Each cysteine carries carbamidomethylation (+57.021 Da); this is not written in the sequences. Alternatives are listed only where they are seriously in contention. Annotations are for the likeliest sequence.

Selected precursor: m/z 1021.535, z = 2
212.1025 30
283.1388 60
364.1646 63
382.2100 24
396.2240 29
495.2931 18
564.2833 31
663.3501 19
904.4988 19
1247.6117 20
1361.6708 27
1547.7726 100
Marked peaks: {"int PN": 212.1025, "int PNA": 283.1388, "y3": 364.1646, "b4": 382.2100, "int PNAI": 396.2240, "b5": 495.2931, "y5": 564.2833, "y6": 663.3501, "y8": 904.4988, "y11": 1247.6117, "y12": 1361.6708, "y14": 1547.7726}
First choice: VPNAISVNDEVLQVTVCGK [highly likely, 90%]
PTMs: only the fixed ones; Calculated monoisotopic mass: 2041.0514 Da; Bonds covered: 8 of 18; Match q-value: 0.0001; Order taken from the database: V1-A4, S6-V7, D9-V11, L12-Q13, T15-V16, C17-K19

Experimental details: For digestion, trypsin was used. The data come from Q Exactive Plus.